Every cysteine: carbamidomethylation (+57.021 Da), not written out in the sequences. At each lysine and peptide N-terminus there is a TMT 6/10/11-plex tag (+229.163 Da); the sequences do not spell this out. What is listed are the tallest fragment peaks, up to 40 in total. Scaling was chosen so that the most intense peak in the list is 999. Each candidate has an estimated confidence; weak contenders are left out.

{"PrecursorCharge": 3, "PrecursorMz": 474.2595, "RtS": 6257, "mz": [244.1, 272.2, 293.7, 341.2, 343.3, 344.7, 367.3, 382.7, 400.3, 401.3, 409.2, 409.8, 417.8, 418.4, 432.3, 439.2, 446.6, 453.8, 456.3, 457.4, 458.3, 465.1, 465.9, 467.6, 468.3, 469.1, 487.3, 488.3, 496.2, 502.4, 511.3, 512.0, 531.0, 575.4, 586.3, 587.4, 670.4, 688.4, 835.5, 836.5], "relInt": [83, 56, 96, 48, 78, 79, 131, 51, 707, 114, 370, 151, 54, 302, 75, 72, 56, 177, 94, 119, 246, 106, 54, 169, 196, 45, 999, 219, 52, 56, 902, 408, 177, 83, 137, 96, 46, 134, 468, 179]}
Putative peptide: DEITFVSGAPR
Confidence in the match: firm
PTMs: only the fixed ones
Molecular formula: C60[13C]4H102N15[15N]O20
Matched intensity: 67%
Backbone bonds with an ion: 7 of 10
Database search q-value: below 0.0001
Protein's organism: Homo sapiens
Measured neutral mass: 1419.757 Da
Fragment annotation: 244.1 y5++, 272.2 y2+, 293.7 y6++, 343.3 y3+, 367.3 y7++, 400.3 y4+, 401.3 y4+ isotope, 417.8 y8++, 418.4 b5++, 456.3 b2-H2O+, 487.3 y5+, 488.3 y5+ isotope, 502.4 b7-H2O++, 511.3 b7++, 531.0 b8-H2O++, 575.4 b9++, 586.3 y6+, 670.4 b4-H2O+, 688.4 b4+, 835.5 b5+, 836.5 b5+ isotope

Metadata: The sample was prepared from Homo sapiens. Proteolysis: trypsin. Instrument: Orbitrap Fusion, CID. Fragment masses are of low resolution, good to about 0.5 m/z.